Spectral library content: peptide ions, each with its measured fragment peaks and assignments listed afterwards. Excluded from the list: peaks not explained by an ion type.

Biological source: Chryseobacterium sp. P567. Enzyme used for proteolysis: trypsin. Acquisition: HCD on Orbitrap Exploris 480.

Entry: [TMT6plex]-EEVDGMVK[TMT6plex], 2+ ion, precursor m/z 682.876
(230.170, 0.822) cleaved tag
(331.218, 0.168) a1
(359.213, 0.357) b1
(376.276, 0.559) y1
(460.260, 0.131) a2
(475.344, 0.239) y2
(488.255, 0.513) b2
(559.329, 0.086) a3
(587.324, 0.223) b3
(606.384, 0.063) y3
(663.406, 0.980) y4
(673.873, 0.166) precursor-H2O^2
(702.350, 1.000) b4
(759.371, 0.246) b5
(778.432, 0.343) y5
(862.415, 0.156) a6
(877.500, 0.256) y6
(890.411, 0.450) b6
(961.487, 0.054) a7
(988.532, 0.037) y7-H2O
(989.479, 0.317) b7
(1006.542, 0.235) y7
P(correct): 99%

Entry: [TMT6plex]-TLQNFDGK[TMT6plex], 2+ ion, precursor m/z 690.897
(120.081, 0.019) immonium F
(230.170, 0.702) cleaved tag
(242.150, 0.017) int(LQ)
(303.223, 0.134) a1
(331.218, 0.391) b1
(376.275, 0.085) y1
(416.307, 0.089) a2
(426.292, 0.033) b2-H2O
(433.297, 1.000) y2
(444.302, 0.255) b2
(544.366, 0.070) a3
(548.324, 0.216) y3
(572.360, 0.285) b3
(658.408, 0.051) a4
(668.390, 0.029) b4-H2O
(681.892, 0.159) precursor-H2O^2
(682.385, 0.325) precursor-NH3^2
(686.403, 0.206) b4
(695.392, 0.183) y4
(792.411, 0.043) y5-NH3
(805.476, 0.070) a5
(809.434, 0.266) y5
(833.471, 0.093) b5
(919.481, 0.037) y6-H2O
(920.465, 0.099) y6-NH3
(931.470, 0.042) b6-NH3
(937.492, 0.192) y6
(948.497, 0.595) b6
(1005.519, 0.048) b7
(1050.577, 0.212) y7
P(correct): 99%

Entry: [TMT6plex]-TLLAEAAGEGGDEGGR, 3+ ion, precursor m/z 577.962
(112.087, 0.029) immonium R-NH3
(115.086, 0.055) int(AA-CO)
(143.081, 0.039) int(AA)
(158.092, 0.069) y1-NH3
(159.076, 0.082) int(GE-CO)
(169.061, 0.023) int(GE-H2O)
(173.055, 0.020) int(GD)
(173.092, 0.039) int(AE-CO)
(175.119, 0.093) y1
(187.071, 0.164) int(GE)
(200.103, 0.036) int(AAG)
(201.087, 0.173) int(AE)
(230.077, 0.025) int(GGD)
(230.170, 0.048) cleaved tag
(232.140, 0.028) y2
(244.092, 0.033) int(GEG)
(245.077, 0.018) int(DE)
(258.109, 0.025) int(AGE)
(272.135, 0.028) y3-NH3
(289.161, 0.218) y3
(331.218, 0.088) b1
(359.119, 0.021) int(EGGD)
(400.193, 0.059) y4-H2O
(401.176, 0.018) y4-NH3
(408.167, 0.027) y9-H2O^2
(416.307, 0.032) a2
(418.204, 0.345) y4
(444.302, 0.269) b2
(516.203, 0.020) y5-NH3
(529.391, 0.045) a3
(533.231, 0.061) y5
(557.385, 0.632) b3
(590.252, 0.140) y6
(600.427, 0.028) a4
(628.422, 0.674) b4
(630.245, 0.025) y7-NH3
(647.273, 0.683) y7
(729.469, 0.097) a5
(757.464, 1.000) b5
(758.306, 0.037) y8-H2O
(776.316, 0.137) y8
(800.508, 0.026) a6
(810.492, 0.020) b6-H2O
(815.326, 0.029) y9-H2O
(828.501, 0.298) b6
(833.336, 0.548) y9
(899.537, 0.067) b7
(904.373, 0.170) y10
(956.560, 0.045) b8
(975.410, 0.059) y11
P(correct): 99%

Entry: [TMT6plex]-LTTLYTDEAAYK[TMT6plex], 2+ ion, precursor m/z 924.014
(230.170, 1.000) cleaved tag
(315.259, 0.222) a1
(343.254, 0.286) b1
(376.276, 0.481) y1
(444.302, 0.204) b2
(539.340, 0.198) y2
(545.350, 0.241) b3
(610.379, 0.161) y3
(630.439, 0.076) a4
(658.432, 0.234) b4
(681.411, 0.178) y4
(810.459, 0.147) y5
(821.494, 0.201) b5
(915.007, 0.156) precursor-H2O^2
(1026.527, 0.233) y7
(1037.571, 0.211) b7
(1166.616, 0.114) b8
(1189.591, 0.210) y8
(1237.655, 0.135) b9
(1302.667, 0.096) y9
(1308.685, 0.152) b10
(1403.721, 0.091) y10
(1504.774, 0.126) y11
P(correct): 99%

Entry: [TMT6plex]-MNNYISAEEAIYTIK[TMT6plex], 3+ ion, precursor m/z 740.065
(136.075, 0.624) immonium Y
(159.076, 0.189) int(SA)
(173.092, 0.055) int(AE-CO)
(183.112, 0.040) int(IS-H2O)
(201.087, 0.218) int(AE)
(201.123, 0.029) int(IS)
(230.170, 0.273) cleaved tag
(237.123, 0.035) int(YT-CO)
(241.081, 0.094) int(EE-H2O)
(259.092, 0.262) int(EE)
(265.117, 0.044) int(YT)
(288.118, 0.250) int(SAE)
(312.118, 0.067) int(AEE-H2O)
(330.129, 0.150) int(AEE)
(361.209, 0.028) b1
(376.275, 1.000) y1
(417.161, 0.132) int(SAEE)
(475.253, 0.083) b2
(489.359, 0.654) y2
(589.295, 0.437) b3
(590.406, 0.801) y3
(724.363, 0.114) a4
(735.458, 0.102) y4-H2O
(752.358, 0.740) b4
(753.469, 0.972) y4
(837.446, 0.065) a5
(848.539, 0.034) y5-H2O
(865.441, 0.785) b5
(866.553, 0.185) y5
(934.464, 0.162) b6-H2O
(937.593, 0.081) y6
(952.473, 0.332) b6
(1005.499, 0.060) b7-H2O
(1023.509, 0.240) b7
(1066.633, 0.030) y7
(1152.552, 0.170) b8
(1281.596, 0.154) b9
(1352.632, 0.177) b10
P(correct): 99%

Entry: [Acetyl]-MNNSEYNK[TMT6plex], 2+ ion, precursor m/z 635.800
(136.076, 0.095) immonium Y
(146.063, 0.299) a1
(174.058, 0.329) b1
(189.087, 0.026) int(SE-CO)
(199.071, 0.043) int(SE-H2O)
(201.098, 0.081) int(NN-CO)
(217.082, 0.036) int(SE)
(229.093, 0.308) int(NN)
(230.170, 0.427) cleaved tag
(288.101, 0.162) b2
(298.115, 0.163) int(NNS-H2O)
(316.125, 0.062) int(NNS)
(376.276, 0.477) y1
(385.118, 0.041) b3-NH3
(402.144, 0.090) b3
(471.165, 0.107) b4-H2O
(472.148, 0.052) b4-NH3
(473.291, 0.126) y2-NH3
(489.176, 0.072) b4
(490.318, 0.826) y2
(653.381, 1.000) y3
(764.412, 0.109) y4-H2O
(765.399, 0.025) y4-NH3
(782.423, 0.385) y4
(851.443, 0.050) y5-H2O
(869.455, 0.326) y5
(966.465, 0.052) y6-NH3
(983.496, 0.063) y6
(1080.516, 0.037) y7-NH3
P(correct): 99%